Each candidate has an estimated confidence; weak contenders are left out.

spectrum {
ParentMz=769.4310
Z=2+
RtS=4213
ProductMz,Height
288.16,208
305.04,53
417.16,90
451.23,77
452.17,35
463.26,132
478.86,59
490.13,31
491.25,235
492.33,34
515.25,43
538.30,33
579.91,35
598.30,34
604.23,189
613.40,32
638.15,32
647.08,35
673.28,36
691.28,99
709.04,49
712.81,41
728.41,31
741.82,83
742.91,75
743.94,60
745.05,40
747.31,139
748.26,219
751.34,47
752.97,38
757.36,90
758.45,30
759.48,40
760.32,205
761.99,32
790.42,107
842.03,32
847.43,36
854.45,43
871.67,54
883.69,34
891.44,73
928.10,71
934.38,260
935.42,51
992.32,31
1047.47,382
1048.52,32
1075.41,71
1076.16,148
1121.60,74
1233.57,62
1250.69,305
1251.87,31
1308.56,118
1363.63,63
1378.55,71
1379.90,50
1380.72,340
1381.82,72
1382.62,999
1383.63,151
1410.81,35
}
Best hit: [TMTpro]-WISVTTEEIR
Certainty: confident, 99%
Precursor error: +0.1 ppm | Backbone bonds with an ion: 8 of 9 | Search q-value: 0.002 | Source protein: Titin (TTN, Q8WZ42) | Residues: 31798-31807
Fragment matches: 1047.47 y9, 1250.69 b8, 934.38 y8, 491.25 b1, 748.26 y6, 288.16 y2, 760.32 precursor-H2O++, 604.23 b2, 463.26 a1, 790.42 b4, 691.28 b3, 417.16 y3, 1121.60 b7, 891.44 b5, 1363.63 b9, 935.42 y8 13C, 847.43 y7, 673.28 b3-H2O, 492.33 b1 13C, 1048.52 y9 13C, 1251.87 b8 13C

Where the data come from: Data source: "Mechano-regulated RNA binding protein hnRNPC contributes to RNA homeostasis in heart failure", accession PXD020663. Biological source: Homo sapiens. FASP tryptic digestion, TMTpro 16-plex or TMT 10-plex labelling, basic reversed-phase prefractionation into 10 concatenated fractions, nanoLC on C18 Orbitrap Fusion Lumos, data-dependent SPS-MS3 reporter quantitation. Digestion enzyme: trypsin. MS2 spectra: CID, acquired on Orbitrap Fusion Lumos. Fragment m/z values are accurate only to about 0.5.